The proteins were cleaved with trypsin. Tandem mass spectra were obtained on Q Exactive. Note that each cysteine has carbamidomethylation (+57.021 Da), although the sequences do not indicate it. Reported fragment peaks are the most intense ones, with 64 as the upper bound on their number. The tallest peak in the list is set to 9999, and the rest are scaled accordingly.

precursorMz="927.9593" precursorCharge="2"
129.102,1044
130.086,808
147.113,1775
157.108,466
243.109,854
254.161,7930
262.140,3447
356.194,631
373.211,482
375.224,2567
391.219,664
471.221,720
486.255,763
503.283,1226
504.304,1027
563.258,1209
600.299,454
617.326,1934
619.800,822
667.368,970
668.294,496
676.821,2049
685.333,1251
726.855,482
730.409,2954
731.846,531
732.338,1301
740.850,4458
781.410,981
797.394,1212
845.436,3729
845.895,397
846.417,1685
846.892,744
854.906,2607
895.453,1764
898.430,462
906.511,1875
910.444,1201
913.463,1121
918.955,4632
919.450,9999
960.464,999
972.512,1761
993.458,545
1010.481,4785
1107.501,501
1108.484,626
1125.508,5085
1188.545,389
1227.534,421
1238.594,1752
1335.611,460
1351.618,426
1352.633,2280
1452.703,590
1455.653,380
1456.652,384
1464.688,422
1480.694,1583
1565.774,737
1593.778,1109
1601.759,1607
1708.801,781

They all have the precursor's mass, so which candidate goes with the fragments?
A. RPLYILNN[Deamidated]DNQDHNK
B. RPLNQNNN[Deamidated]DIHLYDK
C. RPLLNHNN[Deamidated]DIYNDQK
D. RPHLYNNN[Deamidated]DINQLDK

The answer is D, RPHLYNNN[Deamidated]DINQLDK. The b and y ion matches total 5 for A, 8 for B, 7 for C and 31 for D.

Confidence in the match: firm
Peak annotations: 147.11: y1 +K | 262.14: y2 +D | 375.22: y3 +L | 503.28: y4 +Q | 617.33: y5 +N | 730.41: y6 +I | 845.44: y7 +D | 960.46: y8 +N[Deamidated] | 1188.55: y10 +NN | 1351.62: y11 +Y | 1464.69: y12 +L | 1601.76: y13 +H | 254.16: b2 +RP | 391.22: b3 +H | 504.30: b4 +L | 667.37: b5 +Y | 781.41: b6 +N | 895.45: b7 +N | 1010.48: b8 +N[Deamidated] | 1125.51: b9 +D | 563.26: b9 2+ | 1238.59: b10 +I | 619.80: b10 2+ | 1352.63: b11 +N | 676.82: b11 2+ | 1480.69: b12 +Q | 740.85: b12 2+ | 1593.78: b13 +L | 797.39: b13 2+ | 1708.80: b14 +D | 854.91: b14 2+ | 129.10: y1-H2O | 130.09: y1-NH3 | 486.26: y4-NH3 | 600.30: y5-NH3 | 373.21: b3-H2O | 993.46: b8-NH3 | 1107.50: b9-H2O | 1108.48: b9-NH3 | 1335.61: b11-NH3 | 731.85: b12-H2O 2+ | 732.34: b12-NH3 2+ | 845.90: b14-H2O 2+ | 1452.70: a12 | 1565.77: a13 | 918.96: prec-H2O 2+ | 919.45: prec-NH3 2+ | 243.11: internal-NQ | 356.19: internal-INQ | 471.22: internal-DINQ